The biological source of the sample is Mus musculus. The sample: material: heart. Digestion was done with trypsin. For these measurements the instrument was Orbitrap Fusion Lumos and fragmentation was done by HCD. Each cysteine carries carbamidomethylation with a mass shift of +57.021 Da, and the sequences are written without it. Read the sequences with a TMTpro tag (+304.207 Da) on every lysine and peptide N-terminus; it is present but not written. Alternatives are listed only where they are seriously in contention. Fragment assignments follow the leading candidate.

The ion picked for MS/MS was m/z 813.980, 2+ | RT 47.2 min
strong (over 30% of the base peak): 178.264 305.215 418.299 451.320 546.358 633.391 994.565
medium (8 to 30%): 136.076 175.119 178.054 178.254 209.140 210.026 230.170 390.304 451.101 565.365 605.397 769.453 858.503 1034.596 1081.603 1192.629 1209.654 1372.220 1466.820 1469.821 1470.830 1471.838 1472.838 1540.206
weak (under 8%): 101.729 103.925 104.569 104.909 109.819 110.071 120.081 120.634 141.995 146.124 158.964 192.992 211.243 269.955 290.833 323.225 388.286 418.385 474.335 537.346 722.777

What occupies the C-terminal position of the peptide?
The residue is lysine (K).

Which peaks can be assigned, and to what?
451.320 [y(1)+] | 565.365 [y(2)+] | 769.453 [y(4)+] | 994.565 [y(6)+] | 1081.603 [y(7)+] | 1209.654 [y(8)+] | 418.299 [b(1)+] | 546.358 [b(2)+] | 633.391 [b(3)+] | 858.503 [b(5)+] | 1192.629 [y(8)-NH3+] | 390.304 [a(1)+] | 605.397 [a(3)+] | 120.081 [imm(F)] | 305.215 [tag ion]

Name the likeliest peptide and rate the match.
LQSPQGFNK
Probability: 99%

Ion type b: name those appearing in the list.
b1, b2, b3 and b5.